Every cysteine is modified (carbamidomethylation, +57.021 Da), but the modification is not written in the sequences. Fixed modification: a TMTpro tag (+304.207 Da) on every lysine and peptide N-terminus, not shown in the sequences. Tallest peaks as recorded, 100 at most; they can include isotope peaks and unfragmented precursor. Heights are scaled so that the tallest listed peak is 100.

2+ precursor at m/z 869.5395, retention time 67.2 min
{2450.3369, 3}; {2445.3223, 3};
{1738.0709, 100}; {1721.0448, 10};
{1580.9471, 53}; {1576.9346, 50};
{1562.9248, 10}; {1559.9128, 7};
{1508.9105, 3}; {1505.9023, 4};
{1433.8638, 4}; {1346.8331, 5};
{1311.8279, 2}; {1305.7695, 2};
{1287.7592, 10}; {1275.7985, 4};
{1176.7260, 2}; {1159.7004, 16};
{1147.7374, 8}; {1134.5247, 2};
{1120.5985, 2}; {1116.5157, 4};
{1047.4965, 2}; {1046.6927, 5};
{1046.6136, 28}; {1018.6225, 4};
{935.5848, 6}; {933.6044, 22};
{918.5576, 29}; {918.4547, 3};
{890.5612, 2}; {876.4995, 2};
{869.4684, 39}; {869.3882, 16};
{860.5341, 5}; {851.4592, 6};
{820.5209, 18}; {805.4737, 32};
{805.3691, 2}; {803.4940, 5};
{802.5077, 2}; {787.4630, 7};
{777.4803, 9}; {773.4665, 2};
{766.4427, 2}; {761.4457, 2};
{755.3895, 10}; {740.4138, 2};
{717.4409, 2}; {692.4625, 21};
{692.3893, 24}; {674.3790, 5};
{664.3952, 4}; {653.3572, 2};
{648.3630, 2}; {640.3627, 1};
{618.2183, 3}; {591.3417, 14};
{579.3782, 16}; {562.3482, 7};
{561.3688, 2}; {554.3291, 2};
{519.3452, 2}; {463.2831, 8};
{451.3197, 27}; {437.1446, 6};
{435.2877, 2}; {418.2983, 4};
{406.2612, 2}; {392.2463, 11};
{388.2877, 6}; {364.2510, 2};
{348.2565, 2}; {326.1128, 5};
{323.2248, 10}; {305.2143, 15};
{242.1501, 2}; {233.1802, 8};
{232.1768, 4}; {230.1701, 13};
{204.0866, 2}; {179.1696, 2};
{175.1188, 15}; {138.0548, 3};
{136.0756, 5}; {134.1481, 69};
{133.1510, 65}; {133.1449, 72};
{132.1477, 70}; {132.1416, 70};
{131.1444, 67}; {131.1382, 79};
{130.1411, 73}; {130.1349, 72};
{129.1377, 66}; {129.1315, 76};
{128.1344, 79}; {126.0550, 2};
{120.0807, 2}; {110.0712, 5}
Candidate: SAQTILQLQK, probability 99%
PTMs: only the fixed ones
Formula: C65[13C]14H138N16[15N]4O22
Monoisotopic mass: 1737.0646 Da
Cleavages seen: 9 of 9
Peak annotations: 451.3197 y1; 579.3782 y2; 692.4625 y3; 820.5209 y4; 933.6044 y5; 1046.6927 y6; 1147.7374 y7; 1275.7985 y8; 1346.8331 y9; 392.2463 b1; 463.2831 b2; 591.3417 b3; 692.3893 b4; 805.4737 b5; 918.5576 b6; 1046.6136 b7; 1159.7004 b8; 1287.7592 b9; 561.3688 y2-H2O; 562.3482 y2-NH3; 802.5077 y4-H2O; 803.4940 y4-NH3; 674.3790 b4-H2O; 787.4630 b5-H2O; 364.2510 a1; 435.2877 a2; 664.3952 a4; 777.4803 a5; 890.5612 a6; 1018.6225 a7; 860.5341 p-H2O²⁺; 1738.0709 p; 242.1501 internal LQ; 305.2143 cleaved tag; 128.1344 tag reporter; 129.1315 tag reporter; 129.1377 tag reporter; 130.1349 tag reporter; 130.1411 tag reporter; 131.1382 tag reporter; 131.1444 tag reporter; 132.1416 tag reporter; 132.1477 tag reporter; 133.1449 tag reporter; 133.1510 tag reporter; 134.1481 tag reporter

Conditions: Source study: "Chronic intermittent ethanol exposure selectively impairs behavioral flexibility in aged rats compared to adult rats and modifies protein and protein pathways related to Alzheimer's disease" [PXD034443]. Organism: Rattus norvegicus. Experimental condition: material: hippocampus; time: aged (70 weeks old at start); tmt mix: ethanol gavage and water gavage rats; fraction: 15. Digested with trypsin. Instrument used: Q Exactive HF.